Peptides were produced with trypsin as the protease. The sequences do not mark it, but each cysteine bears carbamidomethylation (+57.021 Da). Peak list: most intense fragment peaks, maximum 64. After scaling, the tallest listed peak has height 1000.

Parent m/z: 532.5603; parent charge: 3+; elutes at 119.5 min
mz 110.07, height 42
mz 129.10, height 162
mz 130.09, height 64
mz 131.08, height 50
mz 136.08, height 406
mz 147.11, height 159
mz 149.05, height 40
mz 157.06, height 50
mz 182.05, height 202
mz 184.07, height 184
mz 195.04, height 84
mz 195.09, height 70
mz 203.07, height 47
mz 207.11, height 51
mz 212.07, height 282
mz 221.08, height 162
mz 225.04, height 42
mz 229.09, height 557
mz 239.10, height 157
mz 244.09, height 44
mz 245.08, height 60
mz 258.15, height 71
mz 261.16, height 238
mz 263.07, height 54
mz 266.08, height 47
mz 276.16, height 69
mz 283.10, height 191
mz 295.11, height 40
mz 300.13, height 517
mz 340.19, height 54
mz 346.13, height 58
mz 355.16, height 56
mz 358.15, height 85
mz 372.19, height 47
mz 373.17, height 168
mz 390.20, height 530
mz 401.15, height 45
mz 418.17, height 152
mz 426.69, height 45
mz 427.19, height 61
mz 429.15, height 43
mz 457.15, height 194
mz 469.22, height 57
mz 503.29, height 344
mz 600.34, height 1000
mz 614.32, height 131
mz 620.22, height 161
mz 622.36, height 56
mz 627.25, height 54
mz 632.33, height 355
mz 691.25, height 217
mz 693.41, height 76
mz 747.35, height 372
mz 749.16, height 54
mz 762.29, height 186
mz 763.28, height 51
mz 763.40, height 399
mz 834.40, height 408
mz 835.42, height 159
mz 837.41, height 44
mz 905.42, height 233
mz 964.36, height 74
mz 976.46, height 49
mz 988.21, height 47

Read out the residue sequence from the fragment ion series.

The neutral mass is 1594.659 Da for the 3+ precursor at m/z 532.5603.

y ions, from the C-terminus, starting at water plus a proton (19.018):
y1 147.11: +128.09 = K
y2 276.16: +129.05 = E
y3 390.20: +114.04 = N
y4 503.29: +113.09 = L/I
y5 632.33: +129.04 = E
y6 747.35: +115.02 = D
y7 834.40: +87.05 = S
y8 905.42: +71.02 = A
y9 976.46: +71.04 = A
From the final y ion to the full peptide (MH+): 619.21 = an unread stretch

From the N-terminus, the b series, with one proton (1.007) as its origin:
b2 263.07: +262.06 = tentatively D + M(+15.99), or M + M, order unknown
b4 457.15: +194.08 = tentatively G + H, order unknown
b5 620.22: +163.07 = Y
b6 691.25: +71.03 = A
b7 762.29: +71.04 = A
b9 964.36: +202.07 = tentatively A + M, or D + S, order unknown

These singly charged ions give only part of the sequence: [262.06][194.08]YAASDELNEK. L stands for leucine or isoleucine, which have the same mass.

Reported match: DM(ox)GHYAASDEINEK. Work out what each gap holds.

The gap of 262.06 is DM(ox), calculated 262.062.
The gap of 194.08 is GH, calculated 194.080.
Its calculated mass is 1594.657 Da, and the precursor gives 1594.659.

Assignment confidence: secure
Peak labels:
  147.11 y1
  276.16 y2
  390.20 y3
  503.29 y4
  632.33 y5
  747.35 y6
  834.40 y7
  905.42 y8
  976.46 y9
  263.07 b2
  457.15 b4
  620.22 b5
  691.25 b6
  346.13 b6++
  762.29 b7
  964.36 b9
  129.10 y1-H2O
  130.09 y1-NH3
  258.15 y2-H2O
  372.19 y3-H2O
  373.17 y3-NH3
  614.32 y5-H2O
  195.09 int GH
  203.07 int SD
  244.09 int NE
  245.08 int DE
  358.15 int GHY
  110.07 imm(H)
  136.08 imm(Y)